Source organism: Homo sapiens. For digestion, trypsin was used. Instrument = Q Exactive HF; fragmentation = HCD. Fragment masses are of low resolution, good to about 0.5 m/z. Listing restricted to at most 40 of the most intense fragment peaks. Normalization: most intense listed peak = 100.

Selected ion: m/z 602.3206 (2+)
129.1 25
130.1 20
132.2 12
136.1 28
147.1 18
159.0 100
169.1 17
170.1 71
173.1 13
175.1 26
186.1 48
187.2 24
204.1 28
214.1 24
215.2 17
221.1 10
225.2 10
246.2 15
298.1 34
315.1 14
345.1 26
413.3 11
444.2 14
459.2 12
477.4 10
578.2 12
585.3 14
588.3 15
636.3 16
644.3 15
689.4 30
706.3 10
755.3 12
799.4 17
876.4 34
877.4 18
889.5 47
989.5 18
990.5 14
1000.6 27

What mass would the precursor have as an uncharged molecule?
It is 1202.627 Da, since (m/z − 1.00728) × 2 gives that value.

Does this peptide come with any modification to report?
No, none to report.

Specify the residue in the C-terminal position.
Lysine (K).

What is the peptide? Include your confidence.
WQSITENVVK (0.99)

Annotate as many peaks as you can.
889.5 y8 | 298.1 b2-NH3 | 689.4 y6 | 1000.6 y9-NH3 | 345.1 y3 or y6(2+) | 129.1 y1-H2O | 147.1 y1 | 246.2 y2 | 588.3 y5 | 315.1 b2 | 459.2 y4